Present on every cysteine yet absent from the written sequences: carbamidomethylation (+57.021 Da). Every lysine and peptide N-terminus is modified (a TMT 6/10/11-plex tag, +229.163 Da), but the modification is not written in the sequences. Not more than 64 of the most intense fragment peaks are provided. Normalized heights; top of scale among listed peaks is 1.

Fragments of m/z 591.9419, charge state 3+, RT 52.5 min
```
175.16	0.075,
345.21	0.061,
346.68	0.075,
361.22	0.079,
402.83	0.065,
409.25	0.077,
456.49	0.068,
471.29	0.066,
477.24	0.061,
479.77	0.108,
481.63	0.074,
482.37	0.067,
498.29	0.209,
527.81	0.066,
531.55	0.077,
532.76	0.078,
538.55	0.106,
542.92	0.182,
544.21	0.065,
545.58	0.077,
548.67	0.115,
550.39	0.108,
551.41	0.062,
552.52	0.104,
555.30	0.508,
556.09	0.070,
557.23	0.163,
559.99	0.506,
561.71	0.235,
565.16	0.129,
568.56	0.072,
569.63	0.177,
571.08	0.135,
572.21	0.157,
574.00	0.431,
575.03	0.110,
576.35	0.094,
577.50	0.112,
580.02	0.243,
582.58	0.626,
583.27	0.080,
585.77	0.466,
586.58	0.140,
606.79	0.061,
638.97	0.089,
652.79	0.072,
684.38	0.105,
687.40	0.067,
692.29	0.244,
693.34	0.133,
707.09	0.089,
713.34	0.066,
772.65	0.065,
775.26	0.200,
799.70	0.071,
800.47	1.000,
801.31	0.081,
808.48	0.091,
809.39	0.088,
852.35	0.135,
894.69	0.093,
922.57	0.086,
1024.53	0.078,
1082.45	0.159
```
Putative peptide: LQGSCFCHGHADR
Est. probability: 99%
Mods: only the fixed ones
Formula: C70[13C]4H113N24[15N]O22S2
Intensity explained: 40%
Bond coverage: 9 of 12
From protein: Laminin subunit beta-3 (LAMB3, Q13751)
Neutral mass: 1772.804 Da
Annotated peaks:
* 175.16 = y1
* 346.68 = y6^2
* 361.22 = y3
* 471.29 = b2
* 498.29 = y4
* 532.76 = b7-H2O^2
* 555.30 = y5
* 580.02 = y9^2
* 585.77 = p-H2O^3
* 638.97 = b9^2
* 692.29 = y6
* 693.34 = y6 iso1
* 775.26 = b5
* 800.47 = b12^2
* 852.35 = y7
* 922.57 = b6
* 1082.45 = b7

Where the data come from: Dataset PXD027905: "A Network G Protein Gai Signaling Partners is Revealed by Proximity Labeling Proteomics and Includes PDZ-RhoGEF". Source species: Homo sapiens. Reduction with DTT, chloroacetamide alkylation, trypsin digestion, C18 desalting, TMT10plex labeling, pooled, high-pH reversed-phase fractionation into 8 fractions; nano-LC C18 50 cm, Orbitrap Fusion, multinotch SPS-MS3 quantitation. The protein sample was treated with trypsin for digestion. Which instrument and fragmentation? Orbitrap Fusion and CID. Low-resolution MS/MS; allow 0.5 m/z on fragment masses.